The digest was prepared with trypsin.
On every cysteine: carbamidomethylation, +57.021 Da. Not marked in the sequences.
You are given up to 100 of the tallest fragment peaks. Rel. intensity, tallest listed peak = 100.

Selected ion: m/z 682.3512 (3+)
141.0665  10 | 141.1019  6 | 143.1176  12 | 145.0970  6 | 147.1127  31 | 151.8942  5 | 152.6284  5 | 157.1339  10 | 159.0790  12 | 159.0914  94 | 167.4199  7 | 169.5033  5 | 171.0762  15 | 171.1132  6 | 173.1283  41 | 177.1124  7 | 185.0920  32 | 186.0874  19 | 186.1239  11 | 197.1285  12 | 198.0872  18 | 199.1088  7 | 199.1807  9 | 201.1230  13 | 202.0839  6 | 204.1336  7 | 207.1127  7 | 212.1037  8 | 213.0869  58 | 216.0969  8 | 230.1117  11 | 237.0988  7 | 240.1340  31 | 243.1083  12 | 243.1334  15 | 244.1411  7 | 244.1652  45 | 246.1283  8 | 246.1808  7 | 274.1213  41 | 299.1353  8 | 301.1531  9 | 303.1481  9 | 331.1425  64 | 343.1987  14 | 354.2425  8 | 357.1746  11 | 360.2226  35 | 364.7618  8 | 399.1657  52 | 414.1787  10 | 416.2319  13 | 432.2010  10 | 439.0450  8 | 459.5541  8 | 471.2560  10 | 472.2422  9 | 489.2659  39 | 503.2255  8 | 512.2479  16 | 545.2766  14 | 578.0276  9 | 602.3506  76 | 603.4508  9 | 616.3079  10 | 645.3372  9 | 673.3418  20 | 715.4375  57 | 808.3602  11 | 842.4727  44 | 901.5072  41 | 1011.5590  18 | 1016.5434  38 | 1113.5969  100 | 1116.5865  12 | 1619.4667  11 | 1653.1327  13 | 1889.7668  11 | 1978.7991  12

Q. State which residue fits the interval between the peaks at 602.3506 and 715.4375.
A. The gap equals 113.0869 and corresponds to leucine or isoleucine (L/I), which has a residue mass of 113.0841.

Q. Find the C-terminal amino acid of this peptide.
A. The residue is lysine (K).

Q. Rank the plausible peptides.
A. LCGITAGASTPDWIIENVK (confidence 0.99)

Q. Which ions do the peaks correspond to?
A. 141.07 is internal-AS-H2O; 143.12 is internal-GI-CO; 147.11 is y(1); 159.08 is internal-AS; 159.09 is W immonium; 171.11 is internal-GI; 185.09 is internal-PD-CO; 198.09 is internal-GAS-H2O; 199.11 is internal-TP; 212.10 is internal-TAG-H2O; 213.09 is internal-PD; 216.10 is internal-GAS; 230.11 is internal-TAG; 243.13 is internal-IE; 246.13 is a(2); 246.18 is y(2); 274.12 is b(2); 301.15 is internal-TAGA; 303.15 is a(3); 331.14 is b(3); 343.20 is y(3)-NH3; 357.17 is internal-IEN; 360.22 is y(3); 399.17 is internal-PDW; 471.26 is y(4)-H2O; 472.24 is y(4)-NH3; 489.27 is y(4); 512.25 is internal-PDWI; 545.28 is b(5); 602.35 is y(5); 616.31 is b(6); 645.34 is a(7); 673.34 is b(7); 715.44 is y(6); 901.51 is y(7); 1016.54 is y(8); 1113.60 is y(9)